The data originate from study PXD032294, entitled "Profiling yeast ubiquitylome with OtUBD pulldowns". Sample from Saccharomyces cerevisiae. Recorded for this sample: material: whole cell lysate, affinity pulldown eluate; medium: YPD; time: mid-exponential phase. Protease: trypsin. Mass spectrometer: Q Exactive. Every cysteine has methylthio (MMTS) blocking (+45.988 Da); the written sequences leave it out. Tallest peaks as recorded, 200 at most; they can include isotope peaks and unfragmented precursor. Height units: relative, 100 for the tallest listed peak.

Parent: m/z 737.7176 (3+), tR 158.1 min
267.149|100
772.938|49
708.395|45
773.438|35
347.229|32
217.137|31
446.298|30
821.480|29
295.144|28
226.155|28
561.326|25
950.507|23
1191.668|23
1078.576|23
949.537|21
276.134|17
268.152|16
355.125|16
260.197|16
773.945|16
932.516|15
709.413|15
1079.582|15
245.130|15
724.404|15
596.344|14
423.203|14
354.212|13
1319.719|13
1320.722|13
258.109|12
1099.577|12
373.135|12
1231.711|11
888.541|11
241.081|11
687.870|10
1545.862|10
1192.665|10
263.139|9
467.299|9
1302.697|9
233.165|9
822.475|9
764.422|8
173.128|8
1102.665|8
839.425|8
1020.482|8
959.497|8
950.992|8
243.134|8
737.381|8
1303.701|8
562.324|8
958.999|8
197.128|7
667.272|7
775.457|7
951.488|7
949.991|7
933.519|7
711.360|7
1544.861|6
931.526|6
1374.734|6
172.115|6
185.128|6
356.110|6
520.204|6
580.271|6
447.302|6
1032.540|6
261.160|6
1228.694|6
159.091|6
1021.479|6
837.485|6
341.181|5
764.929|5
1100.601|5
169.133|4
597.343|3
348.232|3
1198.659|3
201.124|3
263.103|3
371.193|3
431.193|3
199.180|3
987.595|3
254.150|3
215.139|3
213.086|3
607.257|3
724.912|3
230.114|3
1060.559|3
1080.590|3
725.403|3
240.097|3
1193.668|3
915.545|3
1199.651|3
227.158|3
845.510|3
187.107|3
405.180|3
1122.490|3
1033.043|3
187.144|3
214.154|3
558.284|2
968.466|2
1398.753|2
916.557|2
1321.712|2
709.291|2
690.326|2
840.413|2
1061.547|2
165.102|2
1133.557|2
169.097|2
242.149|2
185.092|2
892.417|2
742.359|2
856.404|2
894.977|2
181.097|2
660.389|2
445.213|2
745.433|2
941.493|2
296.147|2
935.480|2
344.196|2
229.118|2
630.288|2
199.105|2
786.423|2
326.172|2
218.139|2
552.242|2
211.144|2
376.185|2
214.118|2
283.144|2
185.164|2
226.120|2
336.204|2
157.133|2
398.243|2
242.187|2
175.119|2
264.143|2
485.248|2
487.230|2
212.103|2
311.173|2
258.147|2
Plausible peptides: {"FFQEDPKQLEQLFDVSLK": 0.99}
Formula: C103H155N23O31; Calculated mass: 2210.1259 Da; Mass error: +2.3 ppm; Explained intensity: 71%; Organism: Saccharomyces cerevisiae; Order not shown by the fragments: L17-K18
Matched peaks: 169.097 -> internal VS-18; 173.128 -> internal SL-28; 185.092 -> internal DP-28; 187.107 -> internal VS; 201.124 -> internal SL; 213.086 -> internal DP; 214.154 -> internal QL-28; 215.139 -> y4-17^2; 226.155 -> internal PK; 227.158 -> internal PK+i; 230.114 -> internal QE-28; 233.165 -> internal LF-28; 240.097 -> internal QE-18; 242.149 -> internal QL; 242.187 -> y2-18; 243.134 -> internal LE; 258.109 -> internal QE; 260.197 -> y2; 261.160 -> internal LF; 263.103 -> internal FD; 267.149 -> a2; 268.152 -> a2+i; 276.134 -> internal FQ; 295.144 -> b2; 296.147 -> b2+i; 341.181 -> internal DPK; 347.229 -> y3; 348.232 -> y3+i; 354.212 -> internal PKQ; 355.125 -> internal QED-18; 371.193 -> internal QLE; 373.135 -> internal QED; 376.185 -> internal LFD; 405.180 -> internal FQE; 423.203 -> b3; 446.298 -> y4; 447.302 -> y4+i; 467.299 -> internal PKQL; 520.204 -> internal FQED; 552.242 -> b4; 558.284 -> b9-18^2; 561.326 -> y5; 562.324 -> y5+i; 596.344 -> y10^2; 667.272 -> b5; 708.395 -> y6; 724.404 -> y12^2; 724.912 -> y12^2+i; 764.422 -> y13-17^2; 764.929 -> y13-17^2+i; 772.938 -> y13^2; 773.438 -> y13^2+i; 773.945 -> y13^2+2i; 821.480 -> y7; 892.417 -> b7; 894.977 -> y15^2; 931.526 -> y8-18; 932.516 -> y8-17; 933.519 -> y8-17+i; 949.537 -> y8; 949.991 -> y16-18^2; 958.999 -> y16^2; 959.497 -> y16^2+i; 1020.482 -> b8; 1021.479 -> b8+i; 1032.540 -> y17^2; 1033.043 -> y17^2+i; 1060.559 -> y9-18; 1061.547 -> y9-17; 1078.576 -> y9; 1079.582 -> y9+i; 1080.590 -> y9+2i; 1133.557 -> b9; 1191.668 -> y10; 1192.665 -> y10+i; 1193.668 -> y10+2i; 1302.697 -> y11-17; 1303.701 -> y11-17+i; 1319.719 -> y11; 1320.722 -> y11+i; 1544.861 -> y13; 1545.862 -> y13+i